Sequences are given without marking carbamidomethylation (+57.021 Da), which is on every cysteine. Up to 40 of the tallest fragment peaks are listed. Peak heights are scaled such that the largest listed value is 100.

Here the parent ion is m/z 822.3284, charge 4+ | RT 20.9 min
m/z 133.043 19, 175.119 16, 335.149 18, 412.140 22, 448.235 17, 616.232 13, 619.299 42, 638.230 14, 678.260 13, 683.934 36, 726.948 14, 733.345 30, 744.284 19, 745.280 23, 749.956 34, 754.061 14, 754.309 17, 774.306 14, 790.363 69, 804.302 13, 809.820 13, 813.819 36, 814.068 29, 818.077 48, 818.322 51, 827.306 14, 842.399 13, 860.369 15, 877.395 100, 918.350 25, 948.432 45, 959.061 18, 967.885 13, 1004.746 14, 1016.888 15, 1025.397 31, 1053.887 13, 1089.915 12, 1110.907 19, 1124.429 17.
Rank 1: no reliable match

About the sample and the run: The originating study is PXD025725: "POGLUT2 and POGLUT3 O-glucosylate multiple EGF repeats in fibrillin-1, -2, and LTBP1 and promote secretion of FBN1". Organism(s): Homo sapiens. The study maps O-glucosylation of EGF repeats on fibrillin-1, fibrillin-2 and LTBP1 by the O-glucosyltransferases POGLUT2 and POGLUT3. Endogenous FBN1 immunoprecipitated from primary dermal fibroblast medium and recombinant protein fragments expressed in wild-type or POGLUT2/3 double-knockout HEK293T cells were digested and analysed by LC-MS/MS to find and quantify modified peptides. Sample details: strain: HEK293T; material: recombinant protein purified from conditioned medium; genotype: wild type; protein: FBN1 C-terminal fragment. The peptides come from proteins digested with trypsin. Acquisition: HCD on Q Exactive.